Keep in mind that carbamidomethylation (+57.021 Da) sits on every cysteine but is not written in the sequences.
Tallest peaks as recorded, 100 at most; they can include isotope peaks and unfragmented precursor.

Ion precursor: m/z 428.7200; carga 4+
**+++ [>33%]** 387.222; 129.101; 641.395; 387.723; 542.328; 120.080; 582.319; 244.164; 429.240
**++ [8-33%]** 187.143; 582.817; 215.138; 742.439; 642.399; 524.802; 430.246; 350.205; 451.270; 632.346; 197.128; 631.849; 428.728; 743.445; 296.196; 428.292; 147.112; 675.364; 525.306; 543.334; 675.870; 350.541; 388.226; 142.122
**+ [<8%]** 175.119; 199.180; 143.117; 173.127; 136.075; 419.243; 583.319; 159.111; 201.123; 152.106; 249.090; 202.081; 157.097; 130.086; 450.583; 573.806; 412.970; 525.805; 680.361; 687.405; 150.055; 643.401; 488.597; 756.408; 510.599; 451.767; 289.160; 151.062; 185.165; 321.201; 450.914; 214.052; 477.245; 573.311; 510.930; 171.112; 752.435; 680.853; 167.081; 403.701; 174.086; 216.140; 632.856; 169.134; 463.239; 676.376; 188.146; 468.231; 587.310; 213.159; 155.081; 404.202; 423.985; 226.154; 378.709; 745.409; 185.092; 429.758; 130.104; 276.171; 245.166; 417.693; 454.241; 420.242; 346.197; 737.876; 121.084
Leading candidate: TM(+15.99)NSVDFKPTRPFR (prob. 99%)
Calculated monoisotopic mass: 1710.8512 Da; Precursor error: -0.2 ppm; Cleavages seen: 9 of 13; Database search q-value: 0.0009; Protein: Anaphase-promoting complex subunit 4-like WD40 domain-containing protein (aipl-1, O17939); Residues: 149-162; Organism: Caenorhabditis elegans; Residues the ladder does not order: T1-M2, P9-R11, P12-F13
Fragment annotation:
mz,ion
120.080,Imm-F
121.084,Imm-F isotope
175.119,y1
185.092,b2-CH4SO
249.090,b2
350.205,y8^3
350.541,y8^3 isotope
378.709,y6-NH3^2
387.222,y6^2
387.723,y6^2 isotope
388.226,y6^2 2nd isotope
419.243,y3
420.242,y3 isotope
450.583,y11^3
450.914,y11^3 isotope
451.270,y7^2
451.767,y7^2 isotope
488.597,y12^3
524.802,y8^2
525.306,y8^2 isotope
525.805,y8^2 2nd isotope
573.311,y9-H2O^2
573.806,y9-NH3^2
582.319,y9^2
582.817,y9^2 isotope
583.319,y9^2 2nd isotope
631.849,y10^2
632.346,y10^2 isotope
675.364,y11^2
675.870,y11^2 isotope
676.376,y11^2 2nd isotope
756.408,y6-NH3

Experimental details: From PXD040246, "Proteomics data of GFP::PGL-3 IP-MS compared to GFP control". Taxon: Caenorhabditis elegans. Recorded for this sample: material: embryos; treatment: heat stress (26 °C); extract: GFP-Trap immunoprecipitation. The digest was prepared with trypsin. Instrument: Orbitrap Exploris 480, HCD.